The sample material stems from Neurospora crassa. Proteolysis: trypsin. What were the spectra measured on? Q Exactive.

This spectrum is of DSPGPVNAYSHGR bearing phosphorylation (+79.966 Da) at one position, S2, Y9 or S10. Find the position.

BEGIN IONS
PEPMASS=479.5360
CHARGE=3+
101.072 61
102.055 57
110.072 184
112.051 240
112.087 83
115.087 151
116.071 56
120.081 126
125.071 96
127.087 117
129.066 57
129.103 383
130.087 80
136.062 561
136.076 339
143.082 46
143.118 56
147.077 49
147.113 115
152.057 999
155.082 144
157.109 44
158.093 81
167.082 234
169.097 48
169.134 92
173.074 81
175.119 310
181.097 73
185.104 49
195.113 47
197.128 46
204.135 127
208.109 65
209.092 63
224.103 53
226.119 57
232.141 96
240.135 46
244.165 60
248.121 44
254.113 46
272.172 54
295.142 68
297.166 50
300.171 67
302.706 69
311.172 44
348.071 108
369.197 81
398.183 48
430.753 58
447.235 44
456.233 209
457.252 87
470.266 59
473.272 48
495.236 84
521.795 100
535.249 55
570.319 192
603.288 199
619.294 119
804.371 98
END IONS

ion(s): y5 at 619.294 and y7 at 804.371 | fits: S2 | does not fit: Y9. The observation of y4 at 456.233, y5 at 619.294 and y7 at 804.371 is consistent with S2 and inconsistent with S10. Position of the modification: S2. Written out: DS[+79.9663]PGPVNAYSHGR.

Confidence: 0.99
Annotated peaks: immonium H at 110.072; immonium R-NH3 at 112.087; immonium Y at 136.076; y1-H2O at 157.109; y1-NH3 at 158.093; y1 at 175.119; y3 2+ at 185.104; y2 at 232.141; int(PVN) at 311.172; y3 at 369.197; y4 at 456.233; b6-H3PO4 at 535.249; y5 at 619.294; y7 at 804.371